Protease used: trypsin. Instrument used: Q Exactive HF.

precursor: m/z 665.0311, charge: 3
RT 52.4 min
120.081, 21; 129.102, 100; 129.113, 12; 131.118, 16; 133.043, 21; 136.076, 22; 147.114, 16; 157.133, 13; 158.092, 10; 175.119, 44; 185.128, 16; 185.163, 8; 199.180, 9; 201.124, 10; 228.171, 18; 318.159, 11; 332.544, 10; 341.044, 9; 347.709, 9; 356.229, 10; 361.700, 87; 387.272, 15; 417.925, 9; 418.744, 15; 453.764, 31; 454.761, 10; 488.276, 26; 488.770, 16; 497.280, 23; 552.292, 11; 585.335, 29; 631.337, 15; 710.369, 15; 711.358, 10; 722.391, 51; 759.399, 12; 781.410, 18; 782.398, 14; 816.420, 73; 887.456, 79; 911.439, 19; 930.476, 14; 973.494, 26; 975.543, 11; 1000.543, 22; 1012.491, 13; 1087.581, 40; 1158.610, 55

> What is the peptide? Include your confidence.
- KGNTALHIASLAGQEDIVR (0.99)

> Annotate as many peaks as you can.
b7++	361.700
y8	887.456
y7	816.420
y11	1158.610
b7	722.391
y1	175.119
y10	1087.581
b9++	453.764
b6	585.335
b10-H2O++	488.276
b10++	497.280
y9	1000.543
b10-NH3++	488.770
internal-AL	185.128
y5	631.337
y3	387.272
internal-AL-CO	157.133
y6	759.399
imm(R)	129.113
b10-H2O	975.543
y1-NH3	158.092
internal-SL	201.124

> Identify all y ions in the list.
y1, y3, y5, y6, y7, y8, y9, y10 and y11.

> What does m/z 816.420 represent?
m/z 816.420, ion y7, the last 7 residues (GQEDIVR), charge 1+.

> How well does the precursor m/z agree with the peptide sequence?
That is an error of -1.9 ppm, since the calculated m/z is 665.0324.

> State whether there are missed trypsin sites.
No cut occurred after K1, so the count is 1.